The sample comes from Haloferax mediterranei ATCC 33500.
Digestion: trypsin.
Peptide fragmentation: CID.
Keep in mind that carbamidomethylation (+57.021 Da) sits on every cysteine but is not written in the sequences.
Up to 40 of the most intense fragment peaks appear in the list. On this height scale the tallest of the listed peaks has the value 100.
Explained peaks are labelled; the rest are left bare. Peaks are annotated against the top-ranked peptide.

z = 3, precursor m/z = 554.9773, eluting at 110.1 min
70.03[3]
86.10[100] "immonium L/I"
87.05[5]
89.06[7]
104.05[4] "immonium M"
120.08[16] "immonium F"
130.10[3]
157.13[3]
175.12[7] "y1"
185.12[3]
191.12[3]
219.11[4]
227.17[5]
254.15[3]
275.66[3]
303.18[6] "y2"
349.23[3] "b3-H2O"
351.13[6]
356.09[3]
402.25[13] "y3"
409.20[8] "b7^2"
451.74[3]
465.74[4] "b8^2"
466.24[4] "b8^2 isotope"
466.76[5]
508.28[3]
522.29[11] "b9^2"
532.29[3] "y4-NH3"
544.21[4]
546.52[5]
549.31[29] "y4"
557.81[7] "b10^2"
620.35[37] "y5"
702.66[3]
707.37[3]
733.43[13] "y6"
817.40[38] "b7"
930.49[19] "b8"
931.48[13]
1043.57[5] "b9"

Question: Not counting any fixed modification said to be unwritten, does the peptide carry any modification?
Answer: No, none.

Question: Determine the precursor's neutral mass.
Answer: Take the m/z, subtract 1.00728, multiply what remains by 3, and you get 1661.910 Da.

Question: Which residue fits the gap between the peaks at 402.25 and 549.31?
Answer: Measured gap 147.06 versus residue mass 147.07: a match to phenylalanine (F).

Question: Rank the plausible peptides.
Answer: RPIGMFDILAFVQR
Posterior probability: 0.99
Alternative assignments: none in contention

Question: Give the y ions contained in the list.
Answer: y1, y2, y3, y4, y5 and y6.